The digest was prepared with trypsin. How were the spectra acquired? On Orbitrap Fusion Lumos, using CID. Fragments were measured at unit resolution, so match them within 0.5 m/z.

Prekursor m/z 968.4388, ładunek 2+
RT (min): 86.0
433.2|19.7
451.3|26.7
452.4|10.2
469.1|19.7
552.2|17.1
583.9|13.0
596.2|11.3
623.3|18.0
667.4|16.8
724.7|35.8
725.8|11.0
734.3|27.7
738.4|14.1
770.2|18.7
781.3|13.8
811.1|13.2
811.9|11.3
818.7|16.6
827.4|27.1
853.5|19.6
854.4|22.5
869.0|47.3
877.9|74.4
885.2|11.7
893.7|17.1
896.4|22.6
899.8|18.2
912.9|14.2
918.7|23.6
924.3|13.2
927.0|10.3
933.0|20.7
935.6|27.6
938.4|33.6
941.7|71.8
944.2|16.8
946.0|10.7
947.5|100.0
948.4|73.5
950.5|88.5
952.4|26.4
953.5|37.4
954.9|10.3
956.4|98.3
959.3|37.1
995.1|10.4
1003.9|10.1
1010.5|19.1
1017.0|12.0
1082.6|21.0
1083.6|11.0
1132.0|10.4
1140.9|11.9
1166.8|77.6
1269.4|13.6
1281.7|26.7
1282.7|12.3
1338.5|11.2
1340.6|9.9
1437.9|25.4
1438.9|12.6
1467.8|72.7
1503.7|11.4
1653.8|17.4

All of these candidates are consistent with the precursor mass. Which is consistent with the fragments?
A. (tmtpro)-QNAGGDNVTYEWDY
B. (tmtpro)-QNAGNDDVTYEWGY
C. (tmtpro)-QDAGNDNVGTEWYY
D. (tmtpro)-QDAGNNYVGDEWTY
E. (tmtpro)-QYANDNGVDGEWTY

E: (tmtpro)-QYANDNGVDGEWTY. Matched b and y ions per candidate: 2 for A, 3 for B, 3 for C, 9 for D and 17 for E.

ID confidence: firm, 99%
Assignments: [(433.2, "b1"), (451.3, "y3-H2O"), (452.4, "y3-H2O M+1"), (469.1, "y3"), (596.2, "b2"), (667.4, "b3"), (770.2, "y6"), (781.3, "b4"), (896.4, "b5"), (959.3, "parent-H2O 2+"), (1010.5, "b6"), (1166.8, "b8"), (1269.4, "y11"), (1281.7, "b9"), (1282.7, "b9 M+1"), (1340.6, "y12"), (1467.8, "b11"), (1503.7, "y13"), (1653.8, "b12")]